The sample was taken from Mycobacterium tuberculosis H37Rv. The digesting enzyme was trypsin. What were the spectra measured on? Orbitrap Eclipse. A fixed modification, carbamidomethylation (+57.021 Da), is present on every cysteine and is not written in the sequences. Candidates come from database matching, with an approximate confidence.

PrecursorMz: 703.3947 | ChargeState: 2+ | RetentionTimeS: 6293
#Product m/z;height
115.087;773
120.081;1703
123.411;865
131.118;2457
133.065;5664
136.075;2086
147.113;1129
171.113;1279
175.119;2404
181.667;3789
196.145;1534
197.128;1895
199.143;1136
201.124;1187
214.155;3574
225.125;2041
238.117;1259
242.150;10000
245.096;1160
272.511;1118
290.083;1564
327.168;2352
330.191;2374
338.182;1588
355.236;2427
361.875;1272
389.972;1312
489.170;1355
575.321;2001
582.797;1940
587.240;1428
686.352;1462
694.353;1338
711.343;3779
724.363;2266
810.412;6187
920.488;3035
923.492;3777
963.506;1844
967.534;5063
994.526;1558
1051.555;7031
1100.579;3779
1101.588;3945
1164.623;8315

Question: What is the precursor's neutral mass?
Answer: Mass (neutral) 1404.775 Da, computed as (m/z − 1.00728) × 2.

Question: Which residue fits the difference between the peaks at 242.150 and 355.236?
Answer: The residue mass of leucine or isoleucine (L/I) is 113.084, which matches the gap of 113.086.

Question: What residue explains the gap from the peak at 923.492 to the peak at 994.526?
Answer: The residue mass of alanine (A) is 71.037, which matches the gap of 71.034.

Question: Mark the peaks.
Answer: 242.15 -> b2; 1164.62 -> y11; 1051.56 -> y10; 810.41 -> y7; 711.34 -> y6; 923.49 -> y8; 214.16 -> a2; 355.24 -> b3; 175.12 -> y1; 136.08 -> imm(Y); 225.13 -> b2-NH3; 338.18 -> y2; 994.53 -> y9; 171.11 -> int. LG; 201.12 -> int. VT

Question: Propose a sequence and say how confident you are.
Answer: LQLGALVTGNTYR (prob. 99%)

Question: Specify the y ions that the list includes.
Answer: y1, y2, y6, y7, y8, y9, y10 and y11.

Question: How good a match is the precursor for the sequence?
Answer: Calculation gives m/z 703.3935, hence an error of +1.7 ppm.

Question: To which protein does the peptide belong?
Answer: Possible oxidoreductase (Rv1855c, P95159), residues 76 to 88.

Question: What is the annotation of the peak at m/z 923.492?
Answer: The peak at m/z 923.492 comes from y8, that is, the last 8 residues (LVTGNTYR), charge 1+.